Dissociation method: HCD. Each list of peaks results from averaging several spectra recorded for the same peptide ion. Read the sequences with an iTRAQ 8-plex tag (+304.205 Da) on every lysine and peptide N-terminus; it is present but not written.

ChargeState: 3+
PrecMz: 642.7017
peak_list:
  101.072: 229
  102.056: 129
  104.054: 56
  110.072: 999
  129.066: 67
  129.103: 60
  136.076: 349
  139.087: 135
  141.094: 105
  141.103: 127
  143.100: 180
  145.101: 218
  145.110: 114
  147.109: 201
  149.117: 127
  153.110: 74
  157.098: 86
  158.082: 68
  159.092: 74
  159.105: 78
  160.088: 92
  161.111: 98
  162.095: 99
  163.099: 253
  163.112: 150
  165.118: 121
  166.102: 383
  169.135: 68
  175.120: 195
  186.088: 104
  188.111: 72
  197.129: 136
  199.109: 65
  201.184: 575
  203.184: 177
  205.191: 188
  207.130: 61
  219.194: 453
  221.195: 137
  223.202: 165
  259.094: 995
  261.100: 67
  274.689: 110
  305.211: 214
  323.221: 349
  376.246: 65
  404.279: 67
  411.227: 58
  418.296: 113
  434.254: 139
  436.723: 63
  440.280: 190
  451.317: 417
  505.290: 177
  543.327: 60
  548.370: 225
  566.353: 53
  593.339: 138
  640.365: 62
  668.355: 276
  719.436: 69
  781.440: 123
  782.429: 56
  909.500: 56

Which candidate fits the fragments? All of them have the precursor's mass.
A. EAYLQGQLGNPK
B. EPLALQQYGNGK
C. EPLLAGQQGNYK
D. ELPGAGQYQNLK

Answer: A

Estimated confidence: near certain
Fragment assignments:
imm Q 101.07
imm E 102.06
imm Y 136.08
y2++ 274.69
tag ion 305.21
b1 434.25
y1 451.32
b2 505.29
y2 548.37
a3 640.37
b3 668.36
y4 719.44
b4 781.44
b5 909.50